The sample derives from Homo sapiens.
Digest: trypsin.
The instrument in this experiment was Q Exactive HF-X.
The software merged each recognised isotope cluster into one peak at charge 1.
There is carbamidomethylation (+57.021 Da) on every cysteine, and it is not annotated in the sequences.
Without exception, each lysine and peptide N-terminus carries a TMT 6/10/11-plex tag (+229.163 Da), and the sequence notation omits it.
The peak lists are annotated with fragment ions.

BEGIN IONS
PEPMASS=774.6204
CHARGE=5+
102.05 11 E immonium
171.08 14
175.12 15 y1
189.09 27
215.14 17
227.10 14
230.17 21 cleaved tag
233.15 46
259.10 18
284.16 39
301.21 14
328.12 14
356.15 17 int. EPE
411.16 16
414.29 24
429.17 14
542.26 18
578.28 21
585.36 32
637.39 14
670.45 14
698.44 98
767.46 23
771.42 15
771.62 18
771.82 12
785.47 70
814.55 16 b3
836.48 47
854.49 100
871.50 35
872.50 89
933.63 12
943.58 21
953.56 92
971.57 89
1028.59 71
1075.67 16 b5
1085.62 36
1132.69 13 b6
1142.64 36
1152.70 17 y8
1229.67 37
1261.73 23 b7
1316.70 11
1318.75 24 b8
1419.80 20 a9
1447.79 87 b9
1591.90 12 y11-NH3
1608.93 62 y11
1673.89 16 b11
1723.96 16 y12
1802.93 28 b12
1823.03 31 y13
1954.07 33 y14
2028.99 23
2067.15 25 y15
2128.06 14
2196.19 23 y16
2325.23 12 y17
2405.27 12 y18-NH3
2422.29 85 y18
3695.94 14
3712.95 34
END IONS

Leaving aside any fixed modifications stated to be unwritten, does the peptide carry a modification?
No.

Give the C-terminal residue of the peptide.
Arginine, symbol R.

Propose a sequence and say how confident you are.
  KLNFNGEGEPEELMVDNWRPAQPLKNR (confidence 99%)

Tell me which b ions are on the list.
b3, b5, b6, b7, b8, b9, b11 and b12.

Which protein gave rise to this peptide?
Carbonic anhydrase 2 (CA2, P00918), residues 227 to 253.

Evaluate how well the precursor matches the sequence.
Theoretical m/z = 774.6205, thus error = -0.2 ppm.

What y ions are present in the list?
y1, y8, y11, y12, y13, y14, y15, y16, y17 and y18.